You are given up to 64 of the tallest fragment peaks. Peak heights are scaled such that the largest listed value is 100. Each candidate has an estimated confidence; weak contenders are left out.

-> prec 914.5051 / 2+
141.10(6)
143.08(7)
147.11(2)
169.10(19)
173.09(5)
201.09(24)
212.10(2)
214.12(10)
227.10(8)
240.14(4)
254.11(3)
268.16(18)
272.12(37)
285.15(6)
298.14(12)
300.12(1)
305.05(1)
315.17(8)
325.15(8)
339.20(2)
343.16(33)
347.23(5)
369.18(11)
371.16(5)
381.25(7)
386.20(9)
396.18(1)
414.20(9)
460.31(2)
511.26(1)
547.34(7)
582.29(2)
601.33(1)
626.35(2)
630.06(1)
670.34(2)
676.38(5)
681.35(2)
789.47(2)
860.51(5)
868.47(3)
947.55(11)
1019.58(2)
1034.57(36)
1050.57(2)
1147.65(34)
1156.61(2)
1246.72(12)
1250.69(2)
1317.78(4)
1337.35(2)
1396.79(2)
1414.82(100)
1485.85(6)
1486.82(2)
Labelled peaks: 141.10 (AP-CO internal), 143.08 (AA internal), 147.11 (y1), 169.10 (AP internal), 173.09 (a2), 201.09 (b2), 214.12 (AAA internal), 240.14 (AAP internal), 254.11 (b3-H2O), 268.16 (PAV internal), 272.12 (b3), 315.17 (a4), 325.15 (b4-H2O), 339.20 (APAV internal), 343.16 (b4), 347.23 (y3), 381.25 (PAVI internal), 386.20 (a5), 396.18 (b5-H2O), 414.20 (b5), 460.31 (y4), 511.26 (b6), 547.34 (y5), 582.29 (b7), 676.38 (y6), 681.35 (b8), 789.47 (y7), 860.51 (y8), 947.55 (y9), 1034.57 (y10), 1147.65 (y11), 1246.72 (y12), 1317.78 (y13), 1396.79 (y14-H2O), 1414.82 (y14), 1485.85 (y15)
Peptide candidates:
* AEAAAPAVISSALESLSIK, 99%
Calculated mass: 1826.9989 Da
Precursor mass error: -1.8 ppm
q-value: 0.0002
Neutral mass: 1826.996 Da
Order taken from the database: A1-E2, S17-I18

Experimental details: This one is from Verticillium dahliae JR2. Sample conditions: strain: JR2; material: mycelium; medium: potato dextrose medium; time: 72 h growth; extract: GFP-Trap affinity pull-down. Digestion protease: trypsin. Tandem mass spectra were obtained on Q Exactive HF. Note that fragments of known charge are reported as if singly charged.